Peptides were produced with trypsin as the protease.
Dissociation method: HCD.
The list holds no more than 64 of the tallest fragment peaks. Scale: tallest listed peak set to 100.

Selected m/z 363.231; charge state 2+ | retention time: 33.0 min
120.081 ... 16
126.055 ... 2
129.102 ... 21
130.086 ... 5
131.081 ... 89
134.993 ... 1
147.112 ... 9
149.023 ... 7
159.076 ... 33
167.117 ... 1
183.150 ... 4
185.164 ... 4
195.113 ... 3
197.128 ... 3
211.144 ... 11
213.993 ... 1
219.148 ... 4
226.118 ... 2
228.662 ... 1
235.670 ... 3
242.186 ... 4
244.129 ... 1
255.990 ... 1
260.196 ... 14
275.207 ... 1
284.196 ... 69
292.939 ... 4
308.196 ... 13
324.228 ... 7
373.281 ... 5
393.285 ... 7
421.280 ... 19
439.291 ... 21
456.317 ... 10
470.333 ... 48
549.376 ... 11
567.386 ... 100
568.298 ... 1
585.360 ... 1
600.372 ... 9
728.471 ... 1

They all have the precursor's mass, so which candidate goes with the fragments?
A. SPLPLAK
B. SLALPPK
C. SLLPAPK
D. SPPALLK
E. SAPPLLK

E - SAPPLLK. Matching b and y ions: 1 for A, 1 for B, 1 for C, 3 for D and 8 for E.

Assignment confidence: confident, 99%
What each peak is: 129.102 = y1-H2O+; 130.086 = y1-NH3+; 131.081 = a2+; 147.112 = y1+; 159.076 = b2+; 167.117 = int(PP-CO); 183.150 = int(PL-CO); 195.113 = int(PP); 211.144 = int(PL); 235.670 = y4++; 242.186 = y2-H2O+; 260.196 = y2+; 284.196 = y5++; 308.196 = int(PPL); 324.228 = int(PLL); 373.281 = y3+; 421.280 = int(PPLL); 470.333 = y4+; 567.386 = y5+